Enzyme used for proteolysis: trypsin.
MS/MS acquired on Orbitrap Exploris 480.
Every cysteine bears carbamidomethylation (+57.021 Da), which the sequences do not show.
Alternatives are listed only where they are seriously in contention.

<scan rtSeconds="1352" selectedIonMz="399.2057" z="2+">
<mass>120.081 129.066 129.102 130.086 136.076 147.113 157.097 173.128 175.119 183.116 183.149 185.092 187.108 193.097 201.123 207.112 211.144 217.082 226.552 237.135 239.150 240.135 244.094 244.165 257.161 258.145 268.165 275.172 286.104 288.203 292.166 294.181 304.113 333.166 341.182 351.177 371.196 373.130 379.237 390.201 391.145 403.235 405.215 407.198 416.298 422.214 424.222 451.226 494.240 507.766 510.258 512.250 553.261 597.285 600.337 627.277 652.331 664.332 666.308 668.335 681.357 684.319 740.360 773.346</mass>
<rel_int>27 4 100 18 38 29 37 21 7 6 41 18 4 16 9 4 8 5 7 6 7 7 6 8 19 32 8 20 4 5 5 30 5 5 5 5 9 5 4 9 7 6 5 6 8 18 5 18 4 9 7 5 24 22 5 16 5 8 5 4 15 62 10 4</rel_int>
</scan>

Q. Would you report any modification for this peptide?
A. The answer is no.

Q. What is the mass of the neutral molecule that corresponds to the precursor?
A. 796.397 Da [(m/z − 1.00728) × 2].

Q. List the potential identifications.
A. ISSSEFK
Reliability: almost certain, 99%

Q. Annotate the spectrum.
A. {"y1 +K": 147.11, "y2 +F": 294.18, "y4 +SE": 510.26, "y5 +S": 597.29, "y6 +S": 684.32, "b2 +IS": 201.12, "y1-H2O": 129.10, "y1-NH3": 130.09, "y3-H2O": 405.22, "y6-H2O": 666.31, "a2": 173.13, "prec-H2O 2+": 390.20, "internal SSE-H2O": 286.10, "internal SSE": 304.11, "internal SSSE": 391.15, "F immonium": 120.08}

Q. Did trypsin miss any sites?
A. Count: 0.